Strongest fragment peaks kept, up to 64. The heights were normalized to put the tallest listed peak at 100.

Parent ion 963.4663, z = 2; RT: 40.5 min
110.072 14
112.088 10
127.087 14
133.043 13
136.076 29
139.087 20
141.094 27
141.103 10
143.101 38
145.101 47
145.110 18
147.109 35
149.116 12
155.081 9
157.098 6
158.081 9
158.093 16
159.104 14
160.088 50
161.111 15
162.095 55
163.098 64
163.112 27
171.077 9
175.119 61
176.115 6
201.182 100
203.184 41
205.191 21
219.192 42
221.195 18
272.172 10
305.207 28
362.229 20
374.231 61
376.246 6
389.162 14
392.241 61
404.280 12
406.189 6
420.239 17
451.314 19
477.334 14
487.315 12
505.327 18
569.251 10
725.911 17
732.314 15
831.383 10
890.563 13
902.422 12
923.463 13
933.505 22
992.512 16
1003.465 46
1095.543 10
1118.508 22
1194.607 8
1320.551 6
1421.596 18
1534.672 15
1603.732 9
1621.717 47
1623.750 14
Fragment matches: 175.119 y1, 406.189 y3, 569.251 y4, 732.314 y5, 831.383 y6, 902.422 y7, 1320.551 y11, 1421.596 y12, 1534.672 y13, 392.241 b1, 505.327 b2, 1095.543 b8, 1194.607 b9, 158.093 y1-17, 389.162 y3-17, 487.315 b2-18, 477.334 a2, 112.088 immonium R-17, 133.043 immonium C(cam), 136.076 immonium Y
Peptide matches:
- (itraq8)-SLTSEDSAVYYC(cam)AR, near certain, 99%
Modifications: an iTRAQ 8-plex tag on the N-terminus and carbamidomethylation on C12
Formula: C75[13C]7H128N21[15N]O29S
Precursor mass error: +1.9 ppm
Cleavages seen: 9 of 13
Stretches of unproven order: S4-S7, C12-A13

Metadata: The sample analysed here came from Homo sapiens. Sample details: material: uterosacral ligament connective tissue. Digestion protease: trypsin. Run on Q Exactive.